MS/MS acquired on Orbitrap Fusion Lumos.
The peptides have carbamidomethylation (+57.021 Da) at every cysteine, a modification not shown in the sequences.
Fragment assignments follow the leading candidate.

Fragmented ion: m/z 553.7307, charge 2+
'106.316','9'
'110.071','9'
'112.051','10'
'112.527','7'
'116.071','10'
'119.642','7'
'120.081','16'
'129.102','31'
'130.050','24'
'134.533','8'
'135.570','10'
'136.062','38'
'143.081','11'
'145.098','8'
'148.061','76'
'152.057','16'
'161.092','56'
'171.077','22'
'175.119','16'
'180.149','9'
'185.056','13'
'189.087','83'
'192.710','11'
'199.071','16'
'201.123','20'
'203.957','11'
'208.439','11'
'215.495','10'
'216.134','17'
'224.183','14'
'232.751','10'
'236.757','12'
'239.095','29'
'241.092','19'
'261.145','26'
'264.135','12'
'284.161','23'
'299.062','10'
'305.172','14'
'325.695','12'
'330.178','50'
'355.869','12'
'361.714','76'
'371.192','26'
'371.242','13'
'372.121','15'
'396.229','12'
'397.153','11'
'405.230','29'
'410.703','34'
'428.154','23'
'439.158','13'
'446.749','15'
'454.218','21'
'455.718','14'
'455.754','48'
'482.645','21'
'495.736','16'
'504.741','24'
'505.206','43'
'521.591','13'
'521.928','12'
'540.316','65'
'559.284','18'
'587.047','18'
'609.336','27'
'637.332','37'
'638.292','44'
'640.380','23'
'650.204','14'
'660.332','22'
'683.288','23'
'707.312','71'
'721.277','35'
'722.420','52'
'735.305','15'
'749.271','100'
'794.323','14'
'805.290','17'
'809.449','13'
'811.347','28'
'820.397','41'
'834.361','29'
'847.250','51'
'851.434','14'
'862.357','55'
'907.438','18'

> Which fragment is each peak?
428.154 is y3; 638.292 is y5; 805.290 is y6; 189.087 is b2; 129.102 is y1-H2O; 216.134 is y2-H3PO4; 330.178 is y3-H3PO4; 540.316 is y5-H3PO4; 707.312 is y6-H3PO4; 820.397 is y7-H3PO4; 410.703 is y7-H3PO4++; 907.438 is y8-H3PO4; 454.218 is y8-H3PO4++; 171.077 is b2-H2O; 284.161 is b3-H2O; 371.192 is b4-H3PO4; 862.357 is b8-H3PO4; 161.092 is a2; 504.741 is prec-H3PO4++

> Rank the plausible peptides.
1. TSLS(+79.97)PINS(+79.97)K	0.99